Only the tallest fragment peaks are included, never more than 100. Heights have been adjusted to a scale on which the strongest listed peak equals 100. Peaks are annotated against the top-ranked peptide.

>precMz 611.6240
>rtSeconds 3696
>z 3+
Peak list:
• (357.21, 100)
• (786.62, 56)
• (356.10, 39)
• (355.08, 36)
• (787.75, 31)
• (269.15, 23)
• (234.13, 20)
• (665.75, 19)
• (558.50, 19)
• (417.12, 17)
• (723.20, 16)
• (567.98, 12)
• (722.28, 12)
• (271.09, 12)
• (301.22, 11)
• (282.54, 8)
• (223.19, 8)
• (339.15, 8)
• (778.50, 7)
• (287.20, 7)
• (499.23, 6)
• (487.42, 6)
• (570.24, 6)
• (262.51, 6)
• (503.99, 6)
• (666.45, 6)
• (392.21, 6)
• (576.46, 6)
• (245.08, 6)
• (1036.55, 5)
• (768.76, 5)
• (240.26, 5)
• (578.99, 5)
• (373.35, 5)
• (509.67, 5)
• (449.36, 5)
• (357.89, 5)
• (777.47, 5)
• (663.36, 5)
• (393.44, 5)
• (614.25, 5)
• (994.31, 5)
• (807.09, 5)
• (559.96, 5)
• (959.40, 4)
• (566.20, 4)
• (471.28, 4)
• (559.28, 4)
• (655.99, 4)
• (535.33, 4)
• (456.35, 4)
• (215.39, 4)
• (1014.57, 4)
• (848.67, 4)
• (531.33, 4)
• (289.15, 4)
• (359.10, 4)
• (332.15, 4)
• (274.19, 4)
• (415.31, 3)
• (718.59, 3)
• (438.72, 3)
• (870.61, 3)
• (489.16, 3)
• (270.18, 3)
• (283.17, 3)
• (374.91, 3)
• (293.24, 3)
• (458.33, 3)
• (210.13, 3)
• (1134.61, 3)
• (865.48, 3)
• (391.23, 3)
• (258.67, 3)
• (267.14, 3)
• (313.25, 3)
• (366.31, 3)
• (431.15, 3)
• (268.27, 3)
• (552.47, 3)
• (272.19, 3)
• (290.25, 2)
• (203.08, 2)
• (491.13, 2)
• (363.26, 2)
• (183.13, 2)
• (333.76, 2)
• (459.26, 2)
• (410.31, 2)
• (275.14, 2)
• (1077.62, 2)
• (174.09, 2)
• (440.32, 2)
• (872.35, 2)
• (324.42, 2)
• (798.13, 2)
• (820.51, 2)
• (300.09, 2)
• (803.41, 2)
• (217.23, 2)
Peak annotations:
301.22 y3 +GPK
558.50 y9²⁺
665.75 y11²⁺ +VD
722.28 y12²⁺ +L
786.62 y13²⁺ +E
391.23 b3 +NFE
234.13 a2
567.98 y14-H2O³⁺ or y14-NH3³⁺
Matches:
  NFELVDPSFQW[Dioxidation]HGPK, probability 0.85
  something else, probability 0.15
PTMs: dioxidation on W11
Molecular formula: C85H117N21O25
Calculated monoisotopic mass: 1831.8529 Da
Precursor error: -1.5 ppm
Share of listed intensity explained: 20%
Cleavages seen: 5 of 14
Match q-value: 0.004
From protein: Zona pellucida-binding protein 1 (ZPBP, Q29108)
Position in protein: 92-106
Organism: Sus scrofa
Stretches of unproven order: N1-F2, V5-D6, P7-H12, G13-K15

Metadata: Organism: Sus scrofa domesticus. The study characterises the proteomes of boar epididymal spermatozoa, ejaculated spermatozoa and seminal plasma to identify seminal plasma proteins bound to ejaculated sperm. Pooled samples from several boars were separated by SDS-PAGE into 20 gel bands each, and each band was analysed by nanoLC-MS/MS, in technical triplicate for the sperm samples. Experimental condition: strain: Pietrain; material: ejaculated spermatozoa; health: mature fertile; fraction: gel band 16; extract: SDS extraction, SDS-PAGE in-gel tryptic digest. Enzyme used for proteolysis: trypsin. Spectra were recorded on LTQ Orbitrap Velos using CID fragmentation. The fragment scans are low resolution (about ±0.5 m/z).